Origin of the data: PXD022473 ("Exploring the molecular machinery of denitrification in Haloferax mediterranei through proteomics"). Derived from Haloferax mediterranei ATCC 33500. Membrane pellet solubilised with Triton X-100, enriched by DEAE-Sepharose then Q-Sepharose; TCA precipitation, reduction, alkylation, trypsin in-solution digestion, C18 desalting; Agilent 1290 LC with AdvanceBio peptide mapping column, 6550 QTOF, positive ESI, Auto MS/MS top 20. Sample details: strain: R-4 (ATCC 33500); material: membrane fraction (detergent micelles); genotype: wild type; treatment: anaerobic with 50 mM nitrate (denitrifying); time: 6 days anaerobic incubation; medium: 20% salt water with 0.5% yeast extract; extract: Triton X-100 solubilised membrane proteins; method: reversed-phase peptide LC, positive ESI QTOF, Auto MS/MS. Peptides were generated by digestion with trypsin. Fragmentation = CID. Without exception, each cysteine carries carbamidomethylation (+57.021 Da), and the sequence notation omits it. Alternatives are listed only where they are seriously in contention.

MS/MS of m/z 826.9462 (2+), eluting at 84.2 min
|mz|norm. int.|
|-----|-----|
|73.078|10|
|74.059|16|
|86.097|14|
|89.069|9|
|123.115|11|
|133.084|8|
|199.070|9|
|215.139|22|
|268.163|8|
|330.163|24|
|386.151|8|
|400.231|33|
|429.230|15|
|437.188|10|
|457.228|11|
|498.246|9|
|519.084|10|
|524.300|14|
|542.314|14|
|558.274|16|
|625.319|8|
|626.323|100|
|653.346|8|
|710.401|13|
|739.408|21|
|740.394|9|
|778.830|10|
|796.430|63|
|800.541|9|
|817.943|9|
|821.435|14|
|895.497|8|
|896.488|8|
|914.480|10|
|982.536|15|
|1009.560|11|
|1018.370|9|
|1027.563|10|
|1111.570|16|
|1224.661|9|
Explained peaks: 74.059 a1; 86.097 imm(L/I); 215.139 b2; 268.163 GIP internal; 330.163 b3; 400.231 y4; 429.230 b4; 457.228 DVLE internal; 524.300 b5-H2O; 542.314 b5; 626.323 y6; 653.346 b6-H2O; 739.408 y7; 796.430 y8; 817.943 p-H2O^2+; 895.497 y9; 914.480 b9; 982.536 y10; 1009.560 b10-H2O; 1027.563 b10; 1111.570 y11; 1224.661 y12
Ranked matches:
#1 TIDVLESVGIPEPGAR 0.99
Modifications: none | Monoisotopic mass: 1651.8781 Da | Share of listed intensity explained: 72% | Cleavages seen: 10 of 15 | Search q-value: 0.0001 | Precursor neutral mass: 1651.878 Da